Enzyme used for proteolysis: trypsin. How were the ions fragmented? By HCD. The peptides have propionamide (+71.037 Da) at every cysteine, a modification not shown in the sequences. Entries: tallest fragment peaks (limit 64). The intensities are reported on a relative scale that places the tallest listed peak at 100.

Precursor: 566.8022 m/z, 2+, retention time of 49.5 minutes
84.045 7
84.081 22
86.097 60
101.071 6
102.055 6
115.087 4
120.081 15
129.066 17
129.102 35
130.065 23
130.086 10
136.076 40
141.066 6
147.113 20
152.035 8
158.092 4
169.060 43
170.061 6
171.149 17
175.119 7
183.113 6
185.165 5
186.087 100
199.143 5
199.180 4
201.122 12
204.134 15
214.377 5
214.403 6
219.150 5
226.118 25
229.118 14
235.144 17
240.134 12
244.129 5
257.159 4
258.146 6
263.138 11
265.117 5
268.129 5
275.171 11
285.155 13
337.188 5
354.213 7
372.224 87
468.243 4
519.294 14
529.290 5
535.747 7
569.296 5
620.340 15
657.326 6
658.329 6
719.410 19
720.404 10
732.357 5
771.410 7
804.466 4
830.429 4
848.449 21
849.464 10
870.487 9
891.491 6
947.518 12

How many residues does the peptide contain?
Peptide length = 10 residues.

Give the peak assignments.
147.113 → y(1) +K
275.171 → y(2) +Q
372.224 → y(3) +P
519.294 → y(4) +F
620.340 → y(5) +T
719.410 → y(6) +V
848.449 → y(7) +E
947.518 → y(8) +V
186.087 → b(2) +GQ
285.155 → b(3) +V
129.102 → y(1)-H2O
130.086 → y(1)-NH3
258.146 → y(2)-NH3
354.213 → y(3)-H2O
529.290 → y(9)-H2O++
169.060 → b(2)-NH3
268.129 → b(3)-NH3
158.092 → a(2)
257.159 → a(3)
183.113 → internal-VT-H2O
201.122 → internal-VT
226.118 → internal-PQ
229.118 → internal-VE
84.045 → immonium E-H2O
84.081 → immonium K-NH3
101.071 → immonium Q
102.055 → immonium E
120.081 → immonium F
170.061 → b(2)-NH3 isotope

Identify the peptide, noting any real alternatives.
* GQVEVTFPQK: 99%

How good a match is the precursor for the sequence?
The calculated m/z equals 566.8035; accordingly, the error equals -2.3 ppm.

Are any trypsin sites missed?
No, none.

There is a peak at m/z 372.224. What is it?
For m/z 372.224, the assignment is y(3): the last 3 residues (PQK), charge 1+.

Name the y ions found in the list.
y1, y2, y3, y4, y5, y6, y7 and y8.